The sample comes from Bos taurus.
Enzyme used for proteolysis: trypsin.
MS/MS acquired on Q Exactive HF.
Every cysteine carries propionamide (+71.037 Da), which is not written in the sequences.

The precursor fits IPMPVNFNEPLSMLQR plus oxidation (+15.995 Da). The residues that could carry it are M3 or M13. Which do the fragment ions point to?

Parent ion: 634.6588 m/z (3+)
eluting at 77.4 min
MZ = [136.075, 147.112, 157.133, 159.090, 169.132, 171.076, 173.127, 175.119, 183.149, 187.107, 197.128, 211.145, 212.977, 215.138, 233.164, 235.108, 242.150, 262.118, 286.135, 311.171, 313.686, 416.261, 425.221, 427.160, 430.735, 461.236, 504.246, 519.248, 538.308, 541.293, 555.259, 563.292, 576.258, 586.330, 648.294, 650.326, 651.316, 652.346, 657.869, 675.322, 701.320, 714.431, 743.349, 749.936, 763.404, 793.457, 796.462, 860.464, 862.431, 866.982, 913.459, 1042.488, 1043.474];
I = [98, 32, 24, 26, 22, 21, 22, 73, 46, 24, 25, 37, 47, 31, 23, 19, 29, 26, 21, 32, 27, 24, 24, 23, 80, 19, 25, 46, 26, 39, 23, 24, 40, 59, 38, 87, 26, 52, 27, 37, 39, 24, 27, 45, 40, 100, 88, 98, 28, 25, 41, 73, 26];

Modification site M13, peptide IPMPVNFNEPLSM(+15.99)LQR. The modification must be on M13, not on M3, to fit y7²⁺ at 430.735, y7 at 860.464 and b9 at 1042.488.

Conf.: 99%
Identified fragments:
m/z 175.119: y1
m/z 183.149: a2
m/z 211.145: b2
m/z 311.171: int. PVN
m/z 416.261: y3
m/z 425.221: int. PMPV
m/z 430.735: y7²⁺
m/z 538.308: b5
m/z 563.292: y4
m/z 586.330: y5-CH4SO
m/z 650.326: y5
m/z 652.346: b6
m/z 701.320: int. PVNFNE
m/z 763.404: y6
m/z 796.462: y7-CH4SO
m/z 860.464: y7
m/z 913.459: b8
m/z 1042.488: b9